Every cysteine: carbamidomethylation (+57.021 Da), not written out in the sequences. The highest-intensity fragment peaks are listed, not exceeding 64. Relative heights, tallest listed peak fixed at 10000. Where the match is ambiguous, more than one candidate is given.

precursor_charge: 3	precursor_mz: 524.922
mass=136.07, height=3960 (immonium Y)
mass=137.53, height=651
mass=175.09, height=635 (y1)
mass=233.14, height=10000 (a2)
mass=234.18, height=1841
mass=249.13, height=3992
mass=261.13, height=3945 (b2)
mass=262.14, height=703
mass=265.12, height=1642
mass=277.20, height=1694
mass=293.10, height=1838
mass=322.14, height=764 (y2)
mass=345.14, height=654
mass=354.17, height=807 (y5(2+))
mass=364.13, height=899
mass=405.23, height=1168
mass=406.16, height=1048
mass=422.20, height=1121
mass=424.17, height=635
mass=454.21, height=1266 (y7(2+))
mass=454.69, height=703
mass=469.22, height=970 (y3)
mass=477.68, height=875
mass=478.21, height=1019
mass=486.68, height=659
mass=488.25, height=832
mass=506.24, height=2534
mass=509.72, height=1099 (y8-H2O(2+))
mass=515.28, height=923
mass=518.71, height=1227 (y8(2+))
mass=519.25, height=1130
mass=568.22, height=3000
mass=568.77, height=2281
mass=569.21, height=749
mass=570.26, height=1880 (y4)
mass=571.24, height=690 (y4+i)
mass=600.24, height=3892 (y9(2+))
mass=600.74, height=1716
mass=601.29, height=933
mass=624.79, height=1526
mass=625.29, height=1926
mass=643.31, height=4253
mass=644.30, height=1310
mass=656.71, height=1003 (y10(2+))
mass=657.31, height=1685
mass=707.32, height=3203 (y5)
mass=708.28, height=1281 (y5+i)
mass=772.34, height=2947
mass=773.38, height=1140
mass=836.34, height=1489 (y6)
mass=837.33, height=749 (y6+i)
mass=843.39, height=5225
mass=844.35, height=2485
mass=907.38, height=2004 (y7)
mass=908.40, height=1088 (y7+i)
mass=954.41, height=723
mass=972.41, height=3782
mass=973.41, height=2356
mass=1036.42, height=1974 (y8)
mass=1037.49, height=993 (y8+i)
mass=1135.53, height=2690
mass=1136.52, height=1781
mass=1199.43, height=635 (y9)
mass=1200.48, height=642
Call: IFLYEAEHTFM[Oxidation]R (0.99)
Modified residues: oxidation on M11
Chemical formula: C73H105N17O20S
Theoretical neutral mass: 1571.7443 Da
Bonds covered: 10 of 11
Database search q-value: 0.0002
Protein: Carboxymethylenebutenolidase (Tery_0392, Q119G4)
Location: 207-218
Organism: Trichodesmium erythraeum
Neutral mass: 1571.744 Da
Order not fixed by the main ion series: I1-F2

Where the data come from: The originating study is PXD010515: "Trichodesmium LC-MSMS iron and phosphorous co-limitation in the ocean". Species sampled: Trichodesmium erythraeum IMS101. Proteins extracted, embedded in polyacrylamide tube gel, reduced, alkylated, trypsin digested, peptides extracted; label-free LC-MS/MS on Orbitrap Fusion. Sample details: strain: IMS101. The protein sample was treated with trypsin for digestion. Mass spectrometer used: Orbitrap Fusion. MS2 resolution: low (0.5 m/z tolerance).